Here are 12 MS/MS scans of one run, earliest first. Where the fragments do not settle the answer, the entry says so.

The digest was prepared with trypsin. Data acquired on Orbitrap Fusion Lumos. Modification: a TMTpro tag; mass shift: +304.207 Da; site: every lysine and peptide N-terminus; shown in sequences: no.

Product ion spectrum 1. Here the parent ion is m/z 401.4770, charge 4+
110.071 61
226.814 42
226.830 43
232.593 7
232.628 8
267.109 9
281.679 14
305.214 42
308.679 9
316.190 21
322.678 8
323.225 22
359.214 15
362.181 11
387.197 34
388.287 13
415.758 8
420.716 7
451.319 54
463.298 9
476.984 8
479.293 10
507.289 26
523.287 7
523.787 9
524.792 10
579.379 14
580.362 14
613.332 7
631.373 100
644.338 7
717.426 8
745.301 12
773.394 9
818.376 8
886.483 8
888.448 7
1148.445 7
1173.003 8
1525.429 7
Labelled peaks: 110.07 [Imm-H]; 451.32 [y1]; 305.21 [tag ion]; 387.20 [b3^2+]; 507.29 [b1]; 359.21 [y3^2+]; 580.36 [y2]; 281.68 [y2-H2O^2+]; 479.29 [a1]; 773.39 [b3]; 322.68 [b2^2+]; 717.43 [y3]; 415.76 [y4^2+]; 886.48 [b4]; 644.34 [b2]
Possible sequences:
- W[+15.9949]HELHEK (leaning, 75%)
Measured neutral mass: 1601.879 Da

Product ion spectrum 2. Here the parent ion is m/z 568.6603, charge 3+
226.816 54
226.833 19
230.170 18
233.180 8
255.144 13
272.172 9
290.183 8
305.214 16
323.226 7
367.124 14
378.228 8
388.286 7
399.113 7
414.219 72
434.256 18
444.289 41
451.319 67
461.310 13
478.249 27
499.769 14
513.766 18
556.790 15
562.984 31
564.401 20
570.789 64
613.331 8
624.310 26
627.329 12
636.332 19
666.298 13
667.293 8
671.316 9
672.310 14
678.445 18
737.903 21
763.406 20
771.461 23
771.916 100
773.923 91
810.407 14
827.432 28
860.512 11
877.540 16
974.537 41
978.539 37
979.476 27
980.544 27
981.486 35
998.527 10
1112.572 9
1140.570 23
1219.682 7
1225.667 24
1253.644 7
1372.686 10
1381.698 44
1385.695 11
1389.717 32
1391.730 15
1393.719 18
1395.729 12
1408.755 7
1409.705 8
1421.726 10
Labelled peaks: 414.22 [b5^2+]; 451.32 [y1]; 570.79 [b8^2+]; 562.98 [precursor-NH3^3+]; 827.43 [b5]; 478.25 [b6^2+]; 1140.57 [b8]; 564.40 [y2]; 513.77 [b7^2+]; 678.45 [y3]; 305.21 [tag ion]; 877.54 [y5]; 367.12 [int. PN[-17.0265]GD]; 810.41 [b5-NH3]; 461.31 [b1]; 627.33 [b9^2+]; 860.51 [y5-NH3]; 1112.57 [a8]; 613.33 [y9-H2O^2+]; 1253.64 [b9]
Possible sequences:
- RPN[-17.0265]GDQANLK (leaning, 70%)
Measured neutral mass: 1702.959 Da

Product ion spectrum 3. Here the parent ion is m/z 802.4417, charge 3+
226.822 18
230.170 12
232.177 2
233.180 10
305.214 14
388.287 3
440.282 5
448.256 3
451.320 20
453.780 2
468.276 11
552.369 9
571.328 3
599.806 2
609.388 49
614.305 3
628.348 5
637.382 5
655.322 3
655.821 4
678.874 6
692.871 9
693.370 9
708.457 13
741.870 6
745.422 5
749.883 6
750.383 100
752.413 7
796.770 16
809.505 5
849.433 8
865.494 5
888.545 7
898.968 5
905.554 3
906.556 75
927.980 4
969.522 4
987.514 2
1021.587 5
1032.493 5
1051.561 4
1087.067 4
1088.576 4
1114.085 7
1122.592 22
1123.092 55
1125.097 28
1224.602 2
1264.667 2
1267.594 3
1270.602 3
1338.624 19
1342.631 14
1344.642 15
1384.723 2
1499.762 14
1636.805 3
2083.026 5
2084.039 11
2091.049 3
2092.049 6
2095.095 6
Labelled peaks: 750.38 [b8^2+]; 906.56 [y6]; 609.39 [y3]; 451.32 [y1]; 796.77 [precursor-NH3^3+]; 305.21 [tag ion]; 1499.76 [b8]; 708.46 [y4]; 468.28 [b1]; 552.37 [y2]; 693.37 [b7^2+ iso1]; 692.87 [b7^2+]; 849.43 [b10^2+]; 888.55 [y6-H2O]; 741.87 [b8-NH3^2+]; 898.97 [b11^2+]; 809.51 [y5]; 628.35 [b6^2+]; 1021.59 [y7]; 440.28 [a1]; 969.52 [y13^2+]; 571.33 [b5^2+]; 1264.67 [y9]; 1384.72 [b7]; 453.78 [y6^2+]
Possible sequences:
- YSN[-17.0265]GKNEDPTVGTK (leaning, 70%)
Measured neutral mass: 2404.303 Da

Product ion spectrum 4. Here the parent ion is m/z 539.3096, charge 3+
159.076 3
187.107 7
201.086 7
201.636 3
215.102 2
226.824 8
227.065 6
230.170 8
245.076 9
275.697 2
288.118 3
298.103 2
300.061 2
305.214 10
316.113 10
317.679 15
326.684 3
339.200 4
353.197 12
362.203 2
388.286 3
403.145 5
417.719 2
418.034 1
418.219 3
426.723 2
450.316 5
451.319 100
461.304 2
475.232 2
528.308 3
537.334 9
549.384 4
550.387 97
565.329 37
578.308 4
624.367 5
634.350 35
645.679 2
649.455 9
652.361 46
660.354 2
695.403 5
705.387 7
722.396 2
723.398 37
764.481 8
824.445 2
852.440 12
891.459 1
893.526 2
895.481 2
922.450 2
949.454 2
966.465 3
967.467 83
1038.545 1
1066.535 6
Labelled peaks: 451.32 [y1]; 550.39 [y2]; 967.47 [b6]; 652.36 [b3]; 723.40 [b4]; 565.33 [b2]; 634.35 [b3-H2O]; 852.44 [b5]; 305.21 [tag ion]; 316.11 [int. AED]; 537.33 [a2]; 649.46 [y3]; 245.08 [int. ED]; 764.48 [y4]; 705.39 [b4-H2O]; 187.11 [int. DV-CO]; 201.09 [int. AE]; 227.07 [int. ED-H2O]; 1066.54 [b7]; 403.15 [int. SAED]; 695.40 [a4]; 624.37 [a3]; 159.08 [int. SA]; 288.12 [int. SAE]; 275.70 [y2^2+]; 949.45 [b6-H2O]; 215.10 [int. DV]; 824.45 [a5]; 893.53 [y5]; 298.10 [int. AED-H2O]; 1038.55 [a7]
Possible sequences:
- PYSAEDVVK (confident, 99%)
Measured neutral mass: 1614.907 Da

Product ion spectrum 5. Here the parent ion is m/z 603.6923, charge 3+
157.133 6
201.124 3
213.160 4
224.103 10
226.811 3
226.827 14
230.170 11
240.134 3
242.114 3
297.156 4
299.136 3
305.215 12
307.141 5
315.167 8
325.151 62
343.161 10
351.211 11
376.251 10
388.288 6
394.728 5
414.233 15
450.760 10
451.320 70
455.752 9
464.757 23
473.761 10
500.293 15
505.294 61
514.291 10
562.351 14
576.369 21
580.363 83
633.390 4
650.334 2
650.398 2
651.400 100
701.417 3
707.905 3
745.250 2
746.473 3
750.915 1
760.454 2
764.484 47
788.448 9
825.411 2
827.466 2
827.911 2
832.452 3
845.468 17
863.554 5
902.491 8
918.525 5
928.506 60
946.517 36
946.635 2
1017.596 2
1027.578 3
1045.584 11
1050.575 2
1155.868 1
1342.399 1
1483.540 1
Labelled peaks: 651.40 [y3]; 580.36 [y2]; 451.32 [y1]; 505.29 [b2]; 928.51 [b7-H2O]; 764.48 [y4]; 946.52 [b7]; 576.37 [a3]; 845.47 [b6]; 562.35 [y2-H2O]; 305.22 [tag ion]; 1045.58 [b8]; 376.25 [b1]; 224.10 [int. PSG-H2O]; 343.16 [int. PSGT]; 788.45 [b5]; 918.53 [a7]; 863.55 [y5]; 213.16 [int. VL]; 633.39 [y3-H2O]; 1027.58 [b8-H2O]; 242.11 [int. PSG]; 746.47 [y4-H2O]; 201.12 [int. TV]; 701.42 [b4]; 1017.60 [a8]; 827.47 [b6-H2O]; 760.45 [a5]
Possible sequences:
- AEVPSGTVLAEK (confident, 99%)
Measured neutral mass: 1808.055 Da

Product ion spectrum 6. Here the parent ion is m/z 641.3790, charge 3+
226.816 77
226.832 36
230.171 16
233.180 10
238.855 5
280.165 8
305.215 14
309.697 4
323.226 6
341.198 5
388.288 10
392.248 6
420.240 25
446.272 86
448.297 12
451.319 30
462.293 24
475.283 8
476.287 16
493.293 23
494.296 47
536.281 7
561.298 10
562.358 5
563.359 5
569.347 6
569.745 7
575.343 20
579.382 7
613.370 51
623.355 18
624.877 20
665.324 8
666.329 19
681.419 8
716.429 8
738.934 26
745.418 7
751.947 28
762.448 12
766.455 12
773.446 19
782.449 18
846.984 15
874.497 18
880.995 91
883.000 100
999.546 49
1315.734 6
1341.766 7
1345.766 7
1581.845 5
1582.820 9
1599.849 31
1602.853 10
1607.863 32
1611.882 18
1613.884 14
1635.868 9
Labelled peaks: 446.27 [y4]; 999.55 [y9]; 751.95 [y11^2+]; 738.93 [b8^2+]; 420.24 [b1]; 462.29 [b3^2+]; 624.88 [b6^2+]; 575.34 [b5^2+]; 773.45 [y7]; 782.45 [b9^2+]; 874.50 [b11^2+]; 305.22 [tag ion]; 561.30 [y5]; 681.42 [b7^2+]; 716.43 [y10^2+]; 392.25 [a1]
Possible sequences:
- N[+0.9840]AKPEVLDSIAR (confident, 99%)
Measured neutral mass: 1921.115 Da

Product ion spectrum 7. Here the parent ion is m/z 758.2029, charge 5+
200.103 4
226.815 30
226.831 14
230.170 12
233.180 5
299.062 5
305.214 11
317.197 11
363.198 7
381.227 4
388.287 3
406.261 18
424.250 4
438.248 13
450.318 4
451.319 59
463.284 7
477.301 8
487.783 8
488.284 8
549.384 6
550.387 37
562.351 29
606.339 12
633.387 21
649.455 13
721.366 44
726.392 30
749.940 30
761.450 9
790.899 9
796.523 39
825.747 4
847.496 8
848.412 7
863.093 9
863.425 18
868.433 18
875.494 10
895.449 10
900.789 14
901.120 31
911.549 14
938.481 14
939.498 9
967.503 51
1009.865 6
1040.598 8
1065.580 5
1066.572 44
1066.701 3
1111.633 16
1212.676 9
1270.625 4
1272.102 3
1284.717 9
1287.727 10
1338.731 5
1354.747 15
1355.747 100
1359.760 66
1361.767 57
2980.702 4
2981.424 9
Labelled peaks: 901.12 [y19^3+ iso1]; 562.35 [b3]; 633.39 [b4]; 863.43 [y18^3+ iso1]; 900.79 [y19^3+]; 938.48 [y20^3+]; 305.21 [tag ion]; 875.49 [b6]; 863.09 [y18^3+]; 761.45 [b5]; 790.90 [y12^2+]; 847.50 [a6]; 363.20 [y3]; 463.28 [b2]; 848.41 [y13^2+]
Possible sequences:
- ASVAQNVILNETKDDATGNKTDED[-18.0106]STR (doubtful, 10%)
- ASVAQNVILNETKDDATGNKTD[-18.0106]EDSTR (doubtful, 10%)
- ASVAQNVILNETKDDAT[-18.0106]GNKTDEDSTR (doubtful, 5%)
- ASVAQNVILNETKDDATGNKT[-18.0106]DEDSTR (doubtful, 5%)
Measured neutral mass: 3785.978 Da

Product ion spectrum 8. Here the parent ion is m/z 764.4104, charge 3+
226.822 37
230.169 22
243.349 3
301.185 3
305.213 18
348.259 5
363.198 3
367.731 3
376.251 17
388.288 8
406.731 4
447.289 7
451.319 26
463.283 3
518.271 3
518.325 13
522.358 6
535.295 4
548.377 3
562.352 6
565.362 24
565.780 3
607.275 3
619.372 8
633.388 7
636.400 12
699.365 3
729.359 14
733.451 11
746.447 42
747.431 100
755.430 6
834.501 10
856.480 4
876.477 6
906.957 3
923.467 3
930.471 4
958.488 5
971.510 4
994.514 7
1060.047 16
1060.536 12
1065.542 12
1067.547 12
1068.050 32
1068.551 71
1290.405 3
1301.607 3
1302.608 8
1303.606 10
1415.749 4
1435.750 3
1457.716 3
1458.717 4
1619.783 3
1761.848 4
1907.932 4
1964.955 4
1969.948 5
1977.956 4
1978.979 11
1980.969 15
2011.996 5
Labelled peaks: 747.43 [b5]; 451.32 [y1]; 305.21 [tag ion]; 376.25 [b1]; 518.33 [b3]; 636.40 [y3]; 733.45 [y4]; 834.50 [y5]; 619.37 [b4]; 447.29 [b2]; 522.36 [y2]; 876.48 [b6]; 348.26 [a1]; 958.49 [y15^2+]; 971.51 [y6]; 1415.75 [y10]; 1458.72 [b11 iso1]; 1457.72 [b11]
Possible sequences:
- AAATQEMTLVDTPNAK + a sodium ion in place of a proton (+21.982 Da) (site open) (fairly confident, 90%)
Measured neutral mass: 2290.209 Da

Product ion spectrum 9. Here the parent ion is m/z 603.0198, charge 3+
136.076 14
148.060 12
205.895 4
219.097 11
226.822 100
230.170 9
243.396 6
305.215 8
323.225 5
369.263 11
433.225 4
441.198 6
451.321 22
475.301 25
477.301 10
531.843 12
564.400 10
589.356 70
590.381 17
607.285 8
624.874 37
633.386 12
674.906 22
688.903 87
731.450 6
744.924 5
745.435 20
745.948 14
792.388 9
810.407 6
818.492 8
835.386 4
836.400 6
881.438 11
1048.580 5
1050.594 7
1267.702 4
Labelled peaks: 688.90 [b7^2+]; 589.36 [b5^2+]; 624.87 [b6^2+]; 475.30 [b3^2+]; 531.84 [b4^2+]; 148.06 [y1]; 369.26 [b1^2+]; 219.10 [y2]; 305.22 [tag ion]; 441.20 [int. PDLD]
Possible sequences:
- KPDLDAQLVAE (confident, 99%)
Measured neutral mass: 1806.038 Da

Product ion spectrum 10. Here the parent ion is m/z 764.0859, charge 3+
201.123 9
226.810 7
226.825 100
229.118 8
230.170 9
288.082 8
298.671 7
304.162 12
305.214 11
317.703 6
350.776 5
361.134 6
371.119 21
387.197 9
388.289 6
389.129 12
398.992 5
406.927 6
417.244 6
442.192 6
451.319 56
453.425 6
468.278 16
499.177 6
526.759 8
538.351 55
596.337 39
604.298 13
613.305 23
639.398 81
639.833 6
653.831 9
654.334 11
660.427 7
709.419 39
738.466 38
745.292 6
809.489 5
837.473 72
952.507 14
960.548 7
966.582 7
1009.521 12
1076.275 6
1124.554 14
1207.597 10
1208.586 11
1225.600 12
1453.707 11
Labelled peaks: 639.40 [y3]; 837.47 [b4]; 451.32 [y1]; 538.35 [y2]; 709.42 [b3]; 596.34 [b2]; 738.47 [y4]; 468.28 [b1]; 952.51 [b5]; 1124.55 [b7]; 1009.52 [b6]; 1225.60 [b8]; 389.13 [int. N[+0.9840]GDT]; 305.21 [tag ion]; 1208.59 [b8-NH3]; 1453.71 [b10]; 1207.60 [b8-H2O]; 201.12 [int. TV]; 288.08 [int. N[+0.9840]GD]; 229.12 [int. VE]; 966.58 [y6]
Possible sequences:
- YQLQN[+0.9840]GDTVEVVTSK (confident, 99%)
Measured neutral mass: 2289.236 Da

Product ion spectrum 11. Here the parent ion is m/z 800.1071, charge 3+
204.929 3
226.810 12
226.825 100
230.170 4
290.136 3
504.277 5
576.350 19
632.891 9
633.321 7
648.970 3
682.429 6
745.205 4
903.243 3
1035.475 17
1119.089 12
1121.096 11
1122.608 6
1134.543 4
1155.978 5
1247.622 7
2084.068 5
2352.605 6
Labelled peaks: 576.35 [b5^2+]; 1035.48 [y8]; 632.89 [b6^2+]; 633.32 [y5]; 1247.62 [y10]; 682.43 [b7^2+]; 504.28 [y4]; 1134.54 [y9]
Possible sequences:
- GEKIDIVPW[+3.9949]DEDITR (tentative, 40%)
Measured neutral mass: 2397.299 Da

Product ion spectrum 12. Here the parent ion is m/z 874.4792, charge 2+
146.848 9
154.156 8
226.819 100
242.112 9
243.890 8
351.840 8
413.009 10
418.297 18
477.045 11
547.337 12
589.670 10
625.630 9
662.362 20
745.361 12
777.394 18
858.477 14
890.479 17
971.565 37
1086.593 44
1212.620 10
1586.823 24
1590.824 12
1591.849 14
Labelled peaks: 1086.59 [b7]; 971.57 [y9]; 662.36 [b3]; 777.39 [b4]; 418.30 [b1]; 890.48 [b5]; 858.48 [y8]; 547.34 [b2]; 242.11 [int. PGS]
Possible sequences:
- LEN[+0.9840]DIPVPGSVFR (fairly confident, 95%)
Measured neutral mass: 1746.944 Da